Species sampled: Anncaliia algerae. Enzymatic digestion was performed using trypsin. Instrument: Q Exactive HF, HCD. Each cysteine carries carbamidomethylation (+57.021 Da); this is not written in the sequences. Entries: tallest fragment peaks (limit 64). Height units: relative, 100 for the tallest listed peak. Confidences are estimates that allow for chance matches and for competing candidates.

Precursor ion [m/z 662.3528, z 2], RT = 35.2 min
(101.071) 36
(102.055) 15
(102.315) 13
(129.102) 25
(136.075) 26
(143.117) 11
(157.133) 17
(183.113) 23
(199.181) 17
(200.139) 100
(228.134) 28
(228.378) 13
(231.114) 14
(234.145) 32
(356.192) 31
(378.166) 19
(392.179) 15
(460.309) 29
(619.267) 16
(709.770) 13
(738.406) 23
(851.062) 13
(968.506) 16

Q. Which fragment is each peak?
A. 234.145 -> y2 | 460.309 -> y4 | 738.406 -> y6 | 968.506 -> y8 | 228.134 -> b2 | 356.192 -> b3 | 129.102 -> y1-H2O | 200.139 -> a2 | 231.114 -> MV internal | 378.166 -> VYD internal | 392.179 -> YDL internal | 101.071 -> imm. Q | 136.075 -> imm. Y

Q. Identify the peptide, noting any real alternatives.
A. NLQMVYDLISK
Certainty: 0.99

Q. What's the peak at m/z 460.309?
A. The peak at m/z 460.309 comes from y4, that is, the last 4 residues (LISK), charge 1+.

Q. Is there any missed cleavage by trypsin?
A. None were missed.

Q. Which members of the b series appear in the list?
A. b2 and b3.